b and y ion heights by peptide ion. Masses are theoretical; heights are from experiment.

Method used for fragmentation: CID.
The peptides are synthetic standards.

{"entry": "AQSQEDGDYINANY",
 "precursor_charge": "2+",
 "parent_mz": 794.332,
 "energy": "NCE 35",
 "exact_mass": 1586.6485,
 "mz": [287.135, 296.124, 367.161, 415.194, 481.204, 544.236, 594.288, 659.263, 716.285, 757.352, 831.312, 872.378, 929.400, 994.375, 1044.427, 1107.459, 1173.469, 1221.502, 1292.539, 1301.528, 1388.560, 1406.582],
 "ab": [10, 124, 85, 27, 352, 127, 257, 123, 69, 325, 405, 27, 96, 324, 149, 999, 61, 169, 287, 23, 14, 47],
 "annotation": ["b3", "y2", "y3", "b4", "y4", "b5", "y5", "b6", "b7", "y6", "b8", "y7", "y8", "b9", "y9", "b10", "y10", "b11", "b12", "y11", "y12", "b13"]}

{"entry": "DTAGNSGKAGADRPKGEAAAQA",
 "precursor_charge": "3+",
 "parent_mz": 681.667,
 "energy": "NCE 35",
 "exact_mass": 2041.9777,
 "mz": [217.082, 218.114, 288.119, 289.151, 345.140, 360.188, 373.196, 430.199, 431.225, 459.183, 465.717, 499.773, 523.231, 546.215, 557.286, 560.267, 601.281, 603.237, 621.315, 649.808, 656.834, 713.855, 720.881, 731.332, 742.366, 745.384, 749.392, 792.908, 802.369, 806.887, 842.406, 842.437, 849.930, 859.390, 878.440, 913.443, 913.959, 930.428, 964.483, 977.472, 998.538, 1045.454, 1113.565, 1184.602, 1201.556, 1241.623, 1298.608, 1312.660],
 "ab": [31, 30, 5, 19, 19, 2, 1, 5, 5, 16, 5, 66, 8, 19, 10, 8, 112, 36, 21, 15, 39, 46, 10, 19, 17, 4, 96, 100, 19, 73, 154, 154, 87, 7, 596, 999, 999, 7, 1, 43, 7, 57, 2, 2, 4, 4, 1, 1],
 "annotation": ["b2", "y2", "b3", "y3", "b4", "y4", "y8 2+", "b10 2+", "y5", "b5", "b11 2+", "y10 2+", "b12 2+", "b6", "y11 2+", "y6", "b13 2+", "b7", "y13 2+", "b14 2+", "y14 2+", "b15 2+", "y15 2+", "b8", "b16 2+", "y8", "y16 2+", "y17 2+", "b9", "b17 2+", "b18 2+", "y9", "y18 2+", "b10", "y19 2+", "b20 2+", "y20 2+", "b11", "y21 2+", "b21 2+", "y10", "b12", "y11", "y12", "b13", "y13", "b14", "y14"]}

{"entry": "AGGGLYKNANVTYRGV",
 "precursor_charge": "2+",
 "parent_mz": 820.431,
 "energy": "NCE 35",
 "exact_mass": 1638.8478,
 "mz": [243.109, 331.209, 356.193, 381.201, 440.238, 494.272, 497.259, 519.256, 523.275, 561.307, 595.320, 642.838, 647.351, 655.330, 694.388, 699.380, 727.891, 733.381, 756.402, 761.394, 761.892, 784.913, 808.431, 832.431, 879.468, 946.474, 993.511, 1045.542, 1121.606, 1146.590, 1284.670, 1309.654, 1397.754, 1454.775, 1511.797, 1568.818],
 "ab": [11, 38, 63, 2, 7, 108, 7, 127, 8, 72, 397, 140, 85, 15, 148, 51, 75, 261, 168, 205, 205, 76, 189, 45, 383, 63, 999, 124, 441, 36, 264, 24, 9, 3, 2, 1],
 "annotation": ["b4", "y3", "b5", "b8 2+", "y8 2+", "y4", "y9 2+", "b6", "b11 2+", "y10 2+", "y5", "y11 2+", "b7", "b13 2+", "y6", "y12 2+", "y13 2+", "b14 2+", "y14 2+", "b8", "b15 2+", "y15 2+", "y7", "b9", "y8", "b10", "y9", "b11", "y10", "b12", "y11", "b13", "y12", "y13", "y14", "y15"]}

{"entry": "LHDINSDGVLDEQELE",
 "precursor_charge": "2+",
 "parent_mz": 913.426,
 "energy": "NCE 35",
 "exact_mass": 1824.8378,
 "mz": [261.145, 366.177, 390.187, 476.230, 479.261, 518.246, 590.286, 593.304, 647.288, 680.336, 718.836, 762.315, 783.358, 795.363, 839.900, 852.385, 856.884, 875.399, 951.453, 974.468, 1031.489, 1064.537, 1146.516, 1179.564, 1233.548, 1308.607, 1347.591, 1436.665, 1460.675, 1565.708, 1575.702, 1678.792],
 "ab": [22, 51, 30, 7, 63, 90, 13, 119, 60, 96, 99, 149, 882, 370, 822, 109, 58, 546, 999, 50, 245, 857, 88, 376, 131, 326, 90, 304, 9, 276, 14, 8],
 "annotation": ["y2", "b3", "y3", "b9 2+", "b4", "y4", "b11 2+", "b5", "y5", "b6", "b13 2+", "y6", "b14 2+", "b7", "b15 2+", "b8", "y15 2+", "y7", "b9", "y8", "y9", "b10", "y10", "b11", "y11", "b12", "y12", "b13", "y13", "b14", "y14", "b15"]}

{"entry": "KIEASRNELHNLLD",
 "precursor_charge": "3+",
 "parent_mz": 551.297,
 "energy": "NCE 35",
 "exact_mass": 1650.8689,
 "mz": [186.118, 242.186, 247.129, 343.203, 360.213, 371.229, 400.225, 427.224, 442.266, 464.746, 474.256, 484.246, 521.288, 529.298, 562.296, 589.817, 605.812, 611.315, 641.331, 646.839, 685.399, 703.381, 705.852, 724.399, 759.923, 762.394, 799.442, 853.441, 928.485, 967.484, 1041.569, 1178.628, 1281.655],
 "ab": [1, 5, 82, 7, 7, 3, 9, 4, 4, 38, 15, 24, 28, 6, 4, 148, 6, 18, 30, 164, 8, 999, 167, 12, 122, 298, 2, 2, 3, 4, 4, 1, 1],
 "annotation": ["b3 2+", "b2", "y2", "b6 2+", "y3", "b3", "b7 2+", "y7 2+", "b4", "b8 2+", "y4", "y8 2+", "b9 2+", "b5", "y9 2+", "b10 2+", "y10 2+", "y5", "y11 2+", "b11 2+", "b6", "b12 2+", "y12 2+", "y6", "b13 2+", "y13 2+", "b7", "y7", "b8", "y8", "b9", "b10", "y11"]}

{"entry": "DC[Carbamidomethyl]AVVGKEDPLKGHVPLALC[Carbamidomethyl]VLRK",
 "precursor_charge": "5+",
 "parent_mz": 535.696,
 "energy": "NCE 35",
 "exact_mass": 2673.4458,
 "mz": [152.111, 172.460, 258.187, 263.499, 276.065, 287.178, 303.214, 338.202, 347.102, 390.246, 394.744, 416.298, 430.203, 430.263, 438.224, 446.170, 454.939, 457.231, 486.805, 487.716, 515.366, 535.940, 545.239, 568.291, 592.784, 605.986, 606.026, 629.665, 653.395, 667.359, 675.397, 681.906, 685.343, 710.745, 720.703, 730.355, 743.768, 745.953, 753.726, 753.872, 776.791, 788.481, 791.420, 800.470, 802.495, 803.406, 843.454, 851.021, 851.933, 859.398, 859.518, 908.475, 908.535, 943.993, 972.602, 974.425, 1000.535, 1065.614, 1069.655, 1071.478, 1080.551, 1164.683, 1168.724, 1184.562, 1186.627, 1200.201, 1264.677, 1312.657, 1369.678],
 "ab": [1, 1, 8, 1, 92, 2, 32, 19, 84, 19, 19, 45, 101, 101, 4, 57, 48, 8, 56, 52, 72, 24, 23, 999, 11, 53, 53, 39, 32, 30, 87, 95, 8, 100, 6, 9, 98, 64, 99, 99, 3, 42, 3, 8, 5, 176, 4, 7, 4, 77, 77, 3, 3, 6, 9, 42, 2, 1, 11, 3, 1, 1, 1, 2, 1, 1, 1, 1, 1],
 "annotation": ["y2 2+", "y4 3+", "y4 2+", "y6 3+", "b2", "y7 3+", "y2", "y5 2+", "b3", "y10 3+", "y6 2+", "y3", "b8 2+", "y7 2+", "b12 3+", "b4", "y12 3+", "b13 3+", "y8 2+", "b9 2+", "y4", "b15 3+", "b5", "b16 3+", "b11 2+", "b17 3+", "y16 3+", "b18 3+", "y11 2+", "b19 3+", "y5", "y12 2+", "b13 2+", "y19 3+", "b20 3+", "b7", "y20 3+", "y13 2+", "b21 3+", "b14 2+", "y21 3+", "y6", "b22 3+", "y22 3+", "y14 2+", "b15 2+", "b23 3+", "y15 2+", "b16 2+", "b8", "y7", "b17 2+", "y16 2+", "b18 2+", "y8", "b9", "b19 2+", "y19 2+", "y9", "b10", "b20 2+", "y21 2+", "y10", "b11", "b22 2+", "y22 2+", "b23 2+", "b12", "b13"]}

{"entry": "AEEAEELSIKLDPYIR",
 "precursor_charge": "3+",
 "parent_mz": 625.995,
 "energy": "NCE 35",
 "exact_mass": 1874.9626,
 "mz": [175.119, 201.087, 226.137, 274.663, 288.203, 330.130, 332.177, 401.167, 451.266, 452.766, 509.308, 530.209, 548.319, 550.777, 552.824, 607.319, 609.366, 659.252, 663.346, 664.833, 673.888, 713.359, 738.409, 772.336, 773.927, 776.430, 838.449, 851.433, 859.368, 904.525, 972.452, 1017.609, 1100.547, 1104.641, 1213.631, 1217.725, 1328.658],
 "ab": [1, 68, 2, 13, 4, 30, 9, 19, 5, 26, 22, 26, 138, 35, 61, 37, 40, 14, 31, 52, 92, 6, 142, 32, 197, 55, 999, 5, 7, 4, 15, 1, 6, 4, 2, 1, 4],
 "annotation": ["y1", "b2", "y3 2+", "y4 2+", "y2", "b3", "y5 2+", "b4", "y3", "y7 2+", "y8 2+", "b5", "y4", "b10 2+", "y9 2+", "b11 2+", "y10 2+", "b6", "y5", "b12 2+", "y11 2+", "b13 2+", "y12 2+", "b7", "y13 2+", "y6", "y14 2+", "b15 2+", "b8", "y7", "b9", "y8", "b10", "y9", "b11", "y10", "b12"]}